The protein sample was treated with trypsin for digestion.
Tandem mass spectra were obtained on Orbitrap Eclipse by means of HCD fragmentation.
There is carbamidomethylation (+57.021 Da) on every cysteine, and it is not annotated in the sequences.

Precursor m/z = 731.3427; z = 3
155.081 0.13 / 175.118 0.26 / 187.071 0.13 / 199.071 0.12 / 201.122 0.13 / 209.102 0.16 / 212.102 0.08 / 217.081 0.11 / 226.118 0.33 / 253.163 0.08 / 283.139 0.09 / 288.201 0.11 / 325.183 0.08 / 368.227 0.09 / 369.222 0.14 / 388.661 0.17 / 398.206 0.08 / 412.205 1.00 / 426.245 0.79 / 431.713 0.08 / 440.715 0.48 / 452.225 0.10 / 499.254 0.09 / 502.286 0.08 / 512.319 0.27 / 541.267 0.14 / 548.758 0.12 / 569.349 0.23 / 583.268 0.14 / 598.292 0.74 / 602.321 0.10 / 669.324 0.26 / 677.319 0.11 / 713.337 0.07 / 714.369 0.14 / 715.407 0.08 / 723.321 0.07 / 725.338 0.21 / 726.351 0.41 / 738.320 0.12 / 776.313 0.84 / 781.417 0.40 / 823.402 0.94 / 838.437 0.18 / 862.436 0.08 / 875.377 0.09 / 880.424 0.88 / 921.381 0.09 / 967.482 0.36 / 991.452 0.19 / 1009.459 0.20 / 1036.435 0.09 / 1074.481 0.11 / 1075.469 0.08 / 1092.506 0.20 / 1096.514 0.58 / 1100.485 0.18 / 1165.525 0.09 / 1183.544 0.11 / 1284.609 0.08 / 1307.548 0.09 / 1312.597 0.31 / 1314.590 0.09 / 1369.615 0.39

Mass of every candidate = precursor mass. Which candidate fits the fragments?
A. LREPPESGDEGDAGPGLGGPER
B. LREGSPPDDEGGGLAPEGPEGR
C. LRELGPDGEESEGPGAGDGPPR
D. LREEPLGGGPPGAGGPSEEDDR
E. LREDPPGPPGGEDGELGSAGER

C, that is, LRELGPDGEESEGPGAGDGPPR. Count the b and y ions that match: 2 for A, 4 for B, 21 for C, 2 for D and 3 for E.

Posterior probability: 99%
Peak assignments:
y1+ +R: 175.118
y3+ +PP: 369.222
y4+ +G: 426.245
y5+ +D: 541.267
y6+ +G: 598.292
y7+ +A: 669.324
y8+ +G: 726.351
y9+ +P: 823.402
y9++: 412.205
y10+ +G: 880.424
y10++: 440.715
y11+ +E: 1009.459
b4+: 512.319
b7+ +GPD: 781.417
b8+ +G: 838.437
b9+ +E: 967.482
b10+ +E: 1096.514
b10++: 548.758
b11+ +S: 1183.544
b12+ +E: 1312.597
b13+ +G: 1369.615
y10-H2O++: 431.713
y11-H2O+: 991.452
b2-NH3+: 253.163
b6-NH3++: 325.183
b18-NH3++: 875.377
a12+: 1284.609
precursor-H2O+++: 725.338
int GP: 155.081
int GE: 187.071
int ES-H2O: 199.071
int GPG: 212.102
int ES: 217.081
int PGA: 226.118
int GPGA: 283.139